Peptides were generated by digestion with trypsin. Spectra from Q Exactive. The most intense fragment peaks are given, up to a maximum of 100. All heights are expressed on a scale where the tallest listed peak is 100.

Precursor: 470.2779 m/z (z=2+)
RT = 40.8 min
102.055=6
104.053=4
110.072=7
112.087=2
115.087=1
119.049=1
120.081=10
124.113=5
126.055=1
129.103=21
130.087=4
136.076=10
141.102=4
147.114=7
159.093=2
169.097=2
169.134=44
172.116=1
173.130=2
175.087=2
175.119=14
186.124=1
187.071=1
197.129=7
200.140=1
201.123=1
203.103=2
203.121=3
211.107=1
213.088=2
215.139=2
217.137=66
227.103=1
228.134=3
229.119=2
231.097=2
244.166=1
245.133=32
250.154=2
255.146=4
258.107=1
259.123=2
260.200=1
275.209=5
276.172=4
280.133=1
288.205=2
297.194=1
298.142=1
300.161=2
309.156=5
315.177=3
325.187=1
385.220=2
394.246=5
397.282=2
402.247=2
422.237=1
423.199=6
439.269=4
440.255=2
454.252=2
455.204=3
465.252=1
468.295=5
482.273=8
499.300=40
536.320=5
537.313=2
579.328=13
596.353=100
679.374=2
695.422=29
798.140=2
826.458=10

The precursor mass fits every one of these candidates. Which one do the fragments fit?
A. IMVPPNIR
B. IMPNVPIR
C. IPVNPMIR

(A)
Looking at matched b and y ions, we get 9 for A, 5 for B and 3 for C.

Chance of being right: 99%
Matched peaks: {"104.053": "imm. M", "112.087": "imm. R-NH3", "169.134": "internal-VP-CO", "175.119": "y1", "197.129": "internal-VP", "200.140": "internal-NI-CO", "217.137": "a2", "228.134": "internal-NI", "245.133": "b2", "250.154": "y4^2", "288.205": "y2", "309.156": "internal-PPN", "325.187": "internal-PNI", "385.220": "y3-NH3", "402.247": "y3", "482.273": "y4-NH3", "499.300": "y4", "579.328": "y5-NH3", "596.353": "y5", "695.422": "y6", "826.458": "y7"}